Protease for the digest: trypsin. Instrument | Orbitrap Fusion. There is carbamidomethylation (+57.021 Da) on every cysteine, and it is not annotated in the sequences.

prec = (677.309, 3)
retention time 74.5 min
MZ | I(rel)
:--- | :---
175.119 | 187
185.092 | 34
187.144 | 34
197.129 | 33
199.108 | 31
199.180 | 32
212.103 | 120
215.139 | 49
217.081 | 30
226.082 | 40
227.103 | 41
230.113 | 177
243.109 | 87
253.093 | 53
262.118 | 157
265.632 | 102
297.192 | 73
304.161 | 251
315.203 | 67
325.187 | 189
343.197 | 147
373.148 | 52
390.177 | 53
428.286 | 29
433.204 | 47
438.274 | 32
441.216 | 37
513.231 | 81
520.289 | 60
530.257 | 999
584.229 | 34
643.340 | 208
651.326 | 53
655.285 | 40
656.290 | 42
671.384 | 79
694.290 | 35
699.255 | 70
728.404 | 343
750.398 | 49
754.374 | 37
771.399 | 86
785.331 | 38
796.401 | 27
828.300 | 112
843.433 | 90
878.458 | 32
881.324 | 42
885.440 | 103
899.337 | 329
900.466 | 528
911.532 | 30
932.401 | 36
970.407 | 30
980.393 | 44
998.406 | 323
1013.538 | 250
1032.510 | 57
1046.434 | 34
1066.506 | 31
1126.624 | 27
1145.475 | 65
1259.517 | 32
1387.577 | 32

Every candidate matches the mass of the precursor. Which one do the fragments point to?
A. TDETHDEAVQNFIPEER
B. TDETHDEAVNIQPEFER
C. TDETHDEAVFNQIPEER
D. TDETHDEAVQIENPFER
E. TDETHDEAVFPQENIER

Answer: C
Matched b and y ion counts: 15 for A, 9 for B, 19 for C, 9 for D and 11 for E.

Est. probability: 99%
Fragment matches: 530.257 y(4), 899.337 b(8), 998.406 b(9), 304.161 y(2), 643.340 y(5), 175.119 y(1), 262.118 int FN, 828.300 b(7), 885.440 y(7), 265.632 y(4)^2+, 243.109 int NQ, 771.399 y(6), 513.231 y(4)-NH3, 699.255 b(6), 1145.475 b(10), 1032.510 y(8), 390.177 int FNQ, 253.093 int HD, 433.204 y(3), 980.393 b(9)-H2O, 881.324 b(8)-H2O, 227.103 int PE, 754.374 y(6)-NH3, 694.290 b(12)^2+, 584.229 b(5), 1259.517 b(11), 1387.577 b(12), 199.108 int PE-CO, 217.081 b(2), 970.407 a(9)